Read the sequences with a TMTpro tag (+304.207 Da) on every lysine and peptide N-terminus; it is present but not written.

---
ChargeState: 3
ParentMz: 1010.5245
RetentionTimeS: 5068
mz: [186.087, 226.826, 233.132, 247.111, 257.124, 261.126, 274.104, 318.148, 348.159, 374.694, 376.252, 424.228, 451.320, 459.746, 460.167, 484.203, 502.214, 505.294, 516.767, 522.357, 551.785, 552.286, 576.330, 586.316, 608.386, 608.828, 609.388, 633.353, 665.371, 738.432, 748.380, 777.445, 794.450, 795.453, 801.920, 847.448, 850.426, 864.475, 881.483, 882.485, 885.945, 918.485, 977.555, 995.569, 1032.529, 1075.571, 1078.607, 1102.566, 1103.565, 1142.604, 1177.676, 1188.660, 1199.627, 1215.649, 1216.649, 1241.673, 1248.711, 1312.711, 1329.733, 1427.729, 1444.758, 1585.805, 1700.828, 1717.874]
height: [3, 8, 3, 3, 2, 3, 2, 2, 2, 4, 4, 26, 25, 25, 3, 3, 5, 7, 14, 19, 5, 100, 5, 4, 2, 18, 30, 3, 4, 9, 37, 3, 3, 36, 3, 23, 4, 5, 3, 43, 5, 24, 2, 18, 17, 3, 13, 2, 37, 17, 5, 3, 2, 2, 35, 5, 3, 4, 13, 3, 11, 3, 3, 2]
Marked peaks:
m/z 451.320: y1+ +K
m/z 522.357: y2+ +A
m/z 609.388: y3+ +S
m/z 738.432: y4+ +E
m/z 795.453: y5+ +G
m/z 882.485: y6+ +S
m/z 995.569: y7+ +L
m/z 1142.604: y8+ +M(+15.99)
m/z 1241.673: y9+ +V
m/z 1312.711: y10+ +A
m/z 1427.729: y11+ +D
m/z 1585.805: y13+ +GT
m/z 1700.828: y14+ +D
m/z 376.252: b1+ +A
m/z 505.294: b2+ +E
m/z 576.330: b3+ +A
m/z 633.353: b4+ +G
m/z 748.380: b5+ +D
m/z 847.448: b6+ +V
m/z 918.485: b7+ +A
m/z 1032.529: b8+ +N
m/z 1103.565: b9+ +A
m/z 1216.649: b10+ +I
m/z 1329.733: b11+ +L
m/z 1444.758: b12+ +D
m/z 777.445: y5-H2O+
m/z 864.475: y6-H2O+
m/z 977.555: y7-H2O+
m/z 1078.607: y8-CH4SO+
m/z 1177.676: y9-CH4SO+
m/z 1248.711: y10-CH4SO+
m/z 1199.627: b10-NH3+
m/z 1075.571: a9+
m/z 1188.660: a10+
m/z 186.087: internal-AN
m/z 233.132: internal-M(+15.99)L-CO
m/z 247.111: internal-VM(+15.99)
m/z 257.124: internal-ANA
m/z 261.126: internal-M(+15.99)L
m/z 274.104: internal-DGT
m/z 318.148: internal-AVM(+15.99)
m/z 348.159: internal-M(+15.99)LS
Call: AEAGDVANAILDGTDAVM(+15.99)LSGESAK (prob. 99%)
Bond coverage: 23 of 24; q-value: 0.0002; Order taken from the database: G13-T14

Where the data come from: The digestion used trypsin. Note that the instrument was Orbitrap Fusion Lumos.